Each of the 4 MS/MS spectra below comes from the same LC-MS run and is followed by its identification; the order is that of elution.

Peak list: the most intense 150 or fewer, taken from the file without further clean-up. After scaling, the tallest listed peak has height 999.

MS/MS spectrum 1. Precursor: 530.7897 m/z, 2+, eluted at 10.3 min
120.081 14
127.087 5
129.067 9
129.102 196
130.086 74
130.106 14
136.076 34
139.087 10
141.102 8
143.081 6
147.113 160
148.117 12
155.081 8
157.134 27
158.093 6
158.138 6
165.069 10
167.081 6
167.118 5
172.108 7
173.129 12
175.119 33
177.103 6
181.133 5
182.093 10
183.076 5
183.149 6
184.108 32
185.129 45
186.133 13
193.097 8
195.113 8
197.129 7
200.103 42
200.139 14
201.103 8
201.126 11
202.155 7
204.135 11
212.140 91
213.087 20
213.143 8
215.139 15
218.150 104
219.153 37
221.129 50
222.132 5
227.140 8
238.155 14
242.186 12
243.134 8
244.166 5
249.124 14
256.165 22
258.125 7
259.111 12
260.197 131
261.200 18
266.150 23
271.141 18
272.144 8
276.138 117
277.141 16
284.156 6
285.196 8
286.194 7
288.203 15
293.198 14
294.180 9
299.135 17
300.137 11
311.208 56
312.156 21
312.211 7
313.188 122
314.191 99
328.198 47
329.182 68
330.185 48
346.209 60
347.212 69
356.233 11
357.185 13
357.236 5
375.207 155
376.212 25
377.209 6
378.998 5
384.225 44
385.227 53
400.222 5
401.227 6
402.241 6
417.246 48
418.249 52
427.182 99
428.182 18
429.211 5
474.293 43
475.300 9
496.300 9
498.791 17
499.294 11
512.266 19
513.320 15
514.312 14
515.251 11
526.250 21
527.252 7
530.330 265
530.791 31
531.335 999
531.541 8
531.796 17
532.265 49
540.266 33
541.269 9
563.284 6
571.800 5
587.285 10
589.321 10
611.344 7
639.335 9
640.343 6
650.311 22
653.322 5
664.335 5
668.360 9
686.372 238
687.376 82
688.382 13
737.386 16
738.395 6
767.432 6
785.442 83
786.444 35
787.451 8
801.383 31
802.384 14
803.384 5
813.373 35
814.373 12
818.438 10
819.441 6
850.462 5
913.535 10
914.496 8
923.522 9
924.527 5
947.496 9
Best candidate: M[+15.9949]KVPDVDIK
ID confidence: 99%
Error: +1.3 ppm; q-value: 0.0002
Interpreted peaks: {"129.102": "y1-H2O", "130.086": "y1-NH3", "130.106": "y1-H2O M+1", "147.113": "y1", "148.117": "y1 M+1", "212.140": "b2-CH4SO", "213.143": "b2-CH4SO M+1", "242.186": "y2-H2O", "258.125": "b2-H2O", "259.111": "b2-NH3", "260.197": "y2", "261.200": "y2 M+1", "276.138": "b2", "277.141": "b2 M+1", "311.208": "b3-CH4SO", "312.156": "internal VPD", "312.211": "b3-CH4SO M+1", "347.212": "a3", "375.207": "b3", "376.212": "b3 M+1", "427.182": "internal PDVD", "428.182": "internal PDVD M+1", "474.293": "y4", "475.300": "y4 M+1", "498.791": "prec-CH4SO^2", "499.294": "prec-CH4SO^2 M+1", "530.791": "prec^2", "540.266": "internal PDVDI", "541.269": "internal PDVDI M+1", "587.285": "b5", "589.321": "y5", "668.360": "y6-H2O", "686.372": "y6", "687.376": "y6 M+1", "688.382": "y6 M+2", "737.386": "b7-CH4SO", "738.395": "b7-CH4SO M+1", "767.432": "y7-H2O", "785.442": "y7", "786.444": "y7 M+1", "787.451": "y7 M+2", "801.383": "b7", "802.384": "b7 M+1", "803.384": "b7 M+2", "850.462": "b8-CH4SO", "913.535": "y8"}

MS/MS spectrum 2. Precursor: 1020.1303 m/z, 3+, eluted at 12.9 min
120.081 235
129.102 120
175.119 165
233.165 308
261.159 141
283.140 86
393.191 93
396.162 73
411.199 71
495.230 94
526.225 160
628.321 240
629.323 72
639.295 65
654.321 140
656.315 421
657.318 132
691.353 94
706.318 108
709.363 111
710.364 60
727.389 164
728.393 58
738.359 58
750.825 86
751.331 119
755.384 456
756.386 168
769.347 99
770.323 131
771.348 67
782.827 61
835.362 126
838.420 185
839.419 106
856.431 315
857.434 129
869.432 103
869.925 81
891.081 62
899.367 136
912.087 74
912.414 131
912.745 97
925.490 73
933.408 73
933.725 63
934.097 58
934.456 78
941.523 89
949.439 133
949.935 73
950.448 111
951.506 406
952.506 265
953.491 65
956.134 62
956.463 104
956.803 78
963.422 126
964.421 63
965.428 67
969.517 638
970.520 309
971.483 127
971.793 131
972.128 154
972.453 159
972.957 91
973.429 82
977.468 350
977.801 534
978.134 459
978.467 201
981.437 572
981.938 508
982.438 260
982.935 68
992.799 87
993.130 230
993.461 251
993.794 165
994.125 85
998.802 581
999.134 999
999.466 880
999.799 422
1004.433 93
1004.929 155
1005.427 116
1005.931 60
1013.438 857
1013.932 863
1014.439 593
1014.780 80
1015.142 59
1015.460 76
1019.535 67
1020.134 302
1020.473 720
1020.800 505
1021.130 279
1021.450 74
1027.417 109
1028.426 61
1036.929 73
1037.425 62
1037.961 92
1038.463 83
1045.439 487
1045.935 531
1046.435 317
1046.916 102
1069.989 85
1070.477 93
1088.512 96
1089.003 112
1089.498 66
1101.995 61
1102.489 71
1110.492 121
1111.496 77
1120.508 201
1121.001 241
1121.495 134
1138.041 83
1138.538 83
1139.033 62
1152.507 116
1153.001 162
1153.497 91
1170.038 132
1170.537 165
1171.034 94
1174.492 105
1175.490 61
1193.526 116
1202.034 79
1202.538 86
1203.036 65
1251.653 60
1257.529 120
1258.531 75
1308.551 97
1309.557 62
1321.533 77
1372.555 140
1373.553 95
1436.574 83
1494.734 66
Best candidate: FLSNGHVTIPGQQDKDM[+15.9949]FQETM[+15.9949]EAFR
ID confidence: 90%
Error: -8.8 ppm; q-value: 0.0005
Interpreted peaks: {"120.081": "imm F", "175.119": "y1", "233.165": "a2", "261.159": "b2", "283.140": "internal PGQ", "396.162": "internal SNGH", "411.199": "internal PGQQ", "526.225": "internal PGQQD", "628.321": "a6", "629.323": "a6 M+1", "639.295": "b6-NH3", "654.321": "internal PGQQDK", "656.315": "b6", "657.318": "b6 M+1", "727.389": "a7", "728.393": "a7 M+1", "738.359": "b7-NH3", "755.384": "b7", "756.386": "b7 M+1", "838.420": "b8-H2O", "839.419": "b8-H2O M+1", "856.431": "b8", "857.434": "b8 M+1", "869.432": "b16^2", "941.523": "a9", "951.506": "b9-H2O", "952.506": "b9-H2O M+1", "969.517": "b9", "970.520": "b9 M+1", "998.802": "prec-CH4SO^3", "999.134": "prec-CH4SO^3 M+1", "999.466": "prec-CH4SO^3 M+2", "999.799": "prec-CH4SO^3 M+3", "1020.134": "prec^3", "1020.473": "prec^3 M+1", "1020.800": "prec^3 M+2", "1021.130": "prec^3 M+3", "1036.929": "y17-NH3^2", "1037.425": "y17-NH3^2 M+1", "1045.439": "y17^2", "1045.935": "y17^2 M+1", "1046.435": "y17^2 M+2", "1069.989": "y18-CH4SO^2", "1101.995": "y18^2", "1102.489": "y18^2 M+1", "1152.507": "y19^2", "1153.001": "y19^2 M+1", "1153.497": "y19^2 M+2", "1193.526": "y20-NH3^2", "1202.034": "y20^2", "1202.538": "y20^2 M+1", "1203.036": "y20^2 M+2", "1251.653": "b12", "1436.574": "y11", "1494.734": "b14"}

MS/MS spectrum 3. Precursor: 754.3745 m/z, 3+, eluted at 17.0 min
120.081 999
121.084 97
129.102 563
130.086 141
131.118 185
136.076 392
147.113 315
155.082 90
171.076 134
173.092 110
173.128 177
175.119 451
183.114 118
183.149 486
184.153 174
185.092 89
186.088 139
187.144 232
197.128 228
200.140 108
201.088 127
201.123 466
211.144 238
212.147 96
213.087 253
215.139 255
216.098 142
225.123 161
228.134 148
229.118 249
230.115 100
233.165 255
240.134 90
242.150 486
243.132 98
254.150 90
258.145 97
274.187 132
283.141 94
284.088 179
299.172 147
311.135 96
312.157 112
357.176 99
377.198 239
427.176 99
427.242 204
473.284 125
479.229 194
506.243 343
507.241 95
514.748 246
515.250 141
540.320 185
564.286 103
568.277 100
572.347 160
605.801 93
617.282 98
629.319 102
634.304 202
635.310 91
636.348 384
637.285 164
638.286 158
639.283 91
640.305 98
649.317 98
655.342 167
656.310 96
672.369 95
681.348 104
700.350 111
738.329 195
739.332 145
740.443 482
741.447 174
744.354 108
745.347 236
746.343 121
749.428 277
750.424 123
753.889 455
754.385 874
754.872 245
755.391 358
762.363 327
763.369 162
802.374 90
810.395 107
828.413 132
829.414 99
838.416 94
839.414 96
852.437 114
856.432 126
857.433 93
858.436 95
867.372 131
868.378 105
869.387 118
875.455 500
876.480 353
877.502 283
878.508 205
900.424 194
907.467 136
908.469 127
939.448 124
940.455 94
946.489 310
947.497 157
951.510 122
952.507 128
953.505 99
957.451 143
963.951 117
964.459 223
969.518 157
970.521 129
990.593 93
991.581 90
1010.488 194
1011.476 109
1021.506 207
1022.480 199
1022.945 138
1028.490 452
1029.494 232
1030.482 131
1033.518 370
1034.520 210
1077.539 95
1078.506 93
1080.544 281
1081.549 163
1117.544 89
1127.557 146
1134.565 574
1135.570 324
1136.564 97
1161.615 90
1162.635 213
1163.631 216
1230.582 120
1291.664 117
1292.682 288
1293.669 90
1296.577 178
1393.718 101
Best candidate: EAQKELEEAVTSALQQETEK
ID confidence: 99%
Error: -2.4 ppm; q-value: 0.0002
Interpreted peaks: {"129.102": "y1-H2O", "130.086": "y1-NH3", "147.113": "y1", "173.092": "a2", "201.088": "b2", "258.145": "y2-H2O", "311.135": "b3-H2O", "377.198": "y3", "479.229": "b8^2", "506.243": "y4", "514.748": "b9^2", "515.250": "b9^2 M+1", "564.286": "b10^2", "568.277": "b5-H2O", "605.801": "b11-H2O^2", "617.282": "y5-NH3", "634.304": "y5", "635.310": "y5 M+1", "649.317": "b12-H2O^2", "681.348": "b6-H2O", "744.354": "y6-H2O", "762.363": "y6", "763.369": "y6 M+1", "810.395": "b7-H2O", "828.413": "b7", "829.414": "b7 M+1", "838.416": "y15^2", "875.455": "y7", "939.448": "b8-H2O", "940.455": "b8-H2O M+1", "946.489": "y8", "947.497": "y8 M+1", "957.451": "b8", "1010.488": "b9-H2O", "1011.476": "b9-NH3", "1028.490": "b9", "1029.494": "b9 M+1", "1033.518": "y9", "1034.520": "y9 M+1", "1117.544": "y10-NH3", "1127.557": "b10", "1134.565": "y10", "1135.570": "y10 M+1", "1136.564": "y10 M+2"}
Probable second peptide in the scan: FLSNGHVTIPGQQDKDMFQETMEAMR [z=4] - y1 175.119, y6 738.329, b8 856.432, y7 867.372, b9 969.518

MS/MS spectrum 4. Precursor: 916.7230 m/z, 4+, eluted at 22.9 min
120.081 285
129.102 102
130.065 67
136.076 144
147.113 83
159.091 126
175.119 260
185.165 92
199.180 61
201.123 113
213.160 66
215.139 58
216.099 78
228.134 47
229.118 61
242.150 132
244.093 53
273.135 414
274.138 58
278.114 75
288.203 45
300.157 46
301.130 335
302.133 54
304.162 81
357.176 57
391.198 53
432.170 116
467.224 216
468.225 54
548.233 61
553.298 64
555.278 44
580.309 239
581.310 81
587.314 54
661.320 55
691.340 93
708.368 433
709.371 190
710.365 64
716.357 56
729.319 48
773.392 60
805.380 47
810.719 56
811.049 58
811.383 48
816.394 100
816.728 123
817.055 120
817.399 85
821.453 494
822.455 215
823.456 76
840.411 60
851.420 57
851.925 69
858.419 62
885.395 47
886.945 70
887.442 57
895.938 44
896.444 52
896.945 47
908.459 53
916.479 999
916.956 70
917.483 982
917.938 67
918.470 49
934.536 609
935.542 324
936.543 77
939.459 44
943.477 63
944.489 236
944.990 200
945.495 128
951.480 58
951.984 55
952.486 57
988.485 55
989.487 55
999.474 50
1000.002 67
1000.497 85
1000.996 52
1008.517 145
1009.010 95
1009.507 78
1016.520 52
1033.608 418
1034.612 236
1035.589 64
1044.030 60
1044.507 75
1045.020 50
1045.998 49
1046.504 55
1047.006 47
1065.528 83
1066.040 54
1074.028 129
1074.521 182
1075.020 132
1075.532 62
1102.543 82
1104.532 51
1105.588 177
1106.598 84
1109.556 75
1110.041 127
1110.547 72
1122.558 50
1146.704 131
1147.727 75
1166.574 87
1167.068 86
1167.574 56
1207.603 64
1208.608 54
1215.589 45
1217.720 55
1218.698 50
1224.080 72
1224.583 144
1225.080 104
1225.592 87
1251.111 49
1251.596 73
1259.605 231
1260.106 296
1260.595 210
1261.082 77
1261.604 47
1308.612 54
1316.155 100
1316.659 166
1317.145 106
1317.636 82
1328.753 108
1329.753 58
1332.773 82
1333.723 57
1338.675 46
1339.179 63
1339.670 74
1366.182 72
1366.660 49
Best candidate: NWMNSLGVNPHVNHLYVDLQDALVILQLYER
ID confidence: 99%
Error: -1.1 ppm; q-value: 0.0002
Interpreted peaks: {"136.076": "imm Y", "159.091": "imm W", "175.119": "y1", "185.165": "internal LV-CO", "201.123": "internal SL", "213.160": "internal LV", "216.099": "internal QD-CO", "229.118": "internal DL", "242.150": "internal LQ", "244.093": "internal QD", "273.135": "a2", "274.138": "a2 M+1", "300.157": "internal DAL", "301.130": "b2", "302.133": "b2 M+1", "304.162": "y2", "357.176": "internal DLQ", "432.170": "b3", "467.224": "y3", "468.225": "y3 M+1", "580.309": "y4", "581.310": "y4 M+1", "691.340": "y5-NH3", "708.368": "y5", "709.371": "y5 M+1", "816.394": "b21^3", "816.728": "b21^3 M+1", "817.055": "b21^3 M+2", "821.453": "y6", "822.455": "y6 M+1", "823.456": "y6 M+2", "885.395": "b8-NH3", "934.536": "y7", "935.542": "y7 M+1", "936.543": "y7 M+2", "988.485": "b17^2", "1033.608": "y8", "1034.612": "y8 M+1", "1045.998": "b18^2", "1046.504": "b18^2 M+1", "1047.006": "b18^2 M+2", "1102.543": "b19^2", "1146.704": "y9", "1166.574": "b20^2", "1167.068": "b20^2 M+1", "1167.574": "b20^2 M+2", "1217.720": "y10", "1224.080": "b21^2", "1224.583": "b21^2 M+1", "1225.080": "b21^2 M+2", "1225.592": "b21^2 M+3", "1259.605": "b22^2", "1260.106": "b22^2 M+1", "1316.155": "b23^2", "1316.659": "b23^2 M+1"}

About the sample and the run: Single run from the rat cardiomyoblast cell line H9c2, labelled GA. Sample details: strain: H9c2. Digestion: trypsin. The technique used to fragment the peptides was HCD.